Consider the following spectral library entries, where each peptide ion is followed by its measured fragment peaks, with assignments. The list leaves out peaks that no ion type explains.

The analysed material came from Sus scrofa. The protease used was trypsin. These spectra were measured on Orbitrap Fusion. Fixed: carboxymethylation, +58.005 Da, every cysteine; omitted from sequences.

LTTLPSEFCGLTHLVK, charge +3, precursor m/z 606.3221
147.113	8	y1
187.143	33	a2
197.127	10	b2-H2O
215.138	19	b2
298.176	21	b3-H2O
685.845	9	y12-H2O++
694.848	100	y12++
751.391	8	y13++
767.479	13	y7
852.445	32	y15++
928.493	18	y8
1075.557	13	y9
1291.635	9	y11
1388.687	18	y12
Estimated confidence: 99%

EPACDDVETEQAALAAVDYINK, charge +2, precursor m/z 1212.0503
261.156	40	y2
348.084	8	internal-ACD
374.241	23	y3
392.077	25	internal-CDD
441.145	21	b4-H2O
445.138	8	internal-PACD
463.114	21	internal-ACDD
537.305	32	y4
556.174	29	b5-H2O
560.169	9	internal-PACDD
652.331	70	y5
671.200	100	b6-H2O
689.209	10	b6
751.400	38	y6
770.268	53	b7-H2O
788.278	24	b7
822.438	73	y7
893.474	78	y8
899.310	23	b8-H2O
917.325	17	b8
1000.358	14	b9-H2O
1006.558	46	y9
1018.372	11	b9
1077.594	60	y10
1129.402	9	b10-H2O
1147.423	10	b10
1148.631	47	y11
1203.534	8	p-NH3++
1259.660	16	y12-NH3
1276.688	26	y12
1277.693	27	y12 13C
1328.493	33	b12-H2O
1346.502	8	b12
1399.532	10	b13-H2O
1405.728	31	y13
1506.778	49	y14
1530.622	8	b14
1617.827	8	y15-H2O
1618.802	8	y15-NH3
1635.820	49	y15
1734.901	10	y16
Estimated confidence: 99%

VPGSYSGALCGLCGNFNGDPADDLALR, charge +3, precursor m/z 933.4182
175.120	11	y1
288.205	9	y2
333.089	7	internal-CGN
359.241	9	y3
435.742	13	y8++
472.328	6	y4
702.385	9	y6
773.421	6	y7
832.421	11	b9
870.476	100	y8
985.505	11	y9
993.448	10	b10
1042.521	23	y10
1050.456	10	b11
1156.561	24	y11
1163.552	18	b12
1303.620	10	y12
Estimated confidence: 99%

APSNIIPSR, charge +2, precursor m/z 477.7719
141.102	47	a2
157.097	8	internal-PS-CO
169.097	23	b2
175.119	18	y1
185.092	13	internal-PS
202.082	8	internal-SN
299.135	15	internal-PSN
315.168	7	internal-SNI
342.178	10	y3-NH3
353.148	7	b4-NH3
359.205	100	y3
370.173	12	b4
412.221	20	internal-PSNI
433.744	10	y8-NH3++
442.255	75	y8++
455.262	18	y4-NH3
469.263	10	p-NH3++
472.289	93	y4
483.258	13	b5
525.304	7	internal-PSNII
585.374	42	y5
699.418	47	y6
786.450	96	y7
Estimated confidence: 99%